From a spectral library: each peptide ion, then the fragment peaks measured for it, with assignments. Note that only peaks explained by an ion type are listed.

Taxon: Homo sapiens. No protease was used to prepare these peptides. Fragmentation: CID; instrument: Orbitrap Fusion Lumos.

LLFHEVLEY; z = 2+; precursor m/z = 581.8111
182.081 (18)(y1) 199.180 (2)(a2) 215.139 (3)(LE-28 internal) 243.134 (7)(LE internal) 293.113 (27)(y2-18) 311.124 (8)(y2) 406.198 (2)(y3-18) 424.208 (9)(y3)
482.269 (3)(b8-18^2+) 491.274 (28)(b8^2+) 739.414 (24)(b6) 852.499 (47)(b7) 936.445 (5)(y7) 981.542 (100)(b8)
ID confidence: very high

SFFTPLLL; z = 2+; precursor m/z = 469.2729
207.113 (9)(a2) 235.108 (9)(b2) 245.186 (19)(y2) 324.228 (18)(PLL internal) 382.176 (6)(b3) 455.323 (47)(y4) 483.223 (85)(b4) 556.370 (8)(y5)
693.362 (16)(b6) 703.440 (11)(y6) 788.436 (14)(b7-18) 806.445 (100)(b7)
ID confidence: very high

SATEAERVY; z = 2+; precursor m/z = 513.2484
182.081 (29)(y1) 242.113 (2)(b3-18) 260.122 (3)(b3) 281.150 (9)(y2) 371.155 (11)(b4-18) 373.176 (2)(b7^2+) 389.167 (4)(b4) 413.705 (12)(b8-18^2+)
422.711 (11)(b8^2+) 425.208 (49)(y7-18^2+) 434.214 (35)(y7^2+) 437.250 (12)(y3) 442.192 (9)(b5-18) 460.203 (7)(b5) 566.293 (23)(y4) 571.236 (6)(b6-18)
589.246 (6)(b6) 637.330 (32)(y5) 727.334 (2)(b7-18) 745.347 (17)(b7) 766.372 (16)(y6) 826.404 (6)(b8-18) 844.415 (100)(b8) 867.420 (11)(y7)
ID confidence: very high

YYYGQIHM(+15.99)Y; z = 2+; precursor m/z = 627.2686
299.138 (48)(a2) 327.133 (24)(b2) 329.117 (3)(y2) 464.205 (8)(y7^2+) 466.175 (16)(y3) 490.197 (7)(b3) 536.730 (3)(b8^2+) 545.736 (6)(y8^2+)
579.259 (11)(y4) 595.266 (7)(prec-64^2+) 658.250 (2)(b5-17) 675.277 (4)(b5) 707.318 (4)(y5) 764.339 (34)(y6) 771.339 (3)(b6-17) 788.360 (8)(b6)
863.406 (3)(y7-64) 910.374 (2)(y7-17) 925.418 (2)(b7) 927.402 (100)(y7) 1090.464 (2)(y8)
ID confidence: very high

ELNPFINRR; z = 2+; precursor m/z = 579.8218
175.119 (8)(y1) 215.139 (5)(a2) 217.133 (8)(PF-28 internal) 225.123 (4)(b2-18) 245.128 (4)(PF internal) 339.166 (19)(b3-18) 393.224 (27)(y6-17^2+) 401.737 (42)(y6^2+)
428.235 (26)(y3-17) 436.218 (5)(b4-18) 445.264 (4)(y3) 450.246 (12)(y7-17^2+) 458.759 (13)(y7^2+) 515.301 (100)(y8^2+) 541.320 (28)(y4-17) 583.287 (5)(b5-18)
628.357 (5)(PFINR internal) 688.389 (13)(y5-17) 785.442 (51)(y6-17) 802.467 (7)(y6) 899.488 (10)(y7-17) 966.514 (6)(b8-18) 984.527 (16)(b8)
ID confidence: very high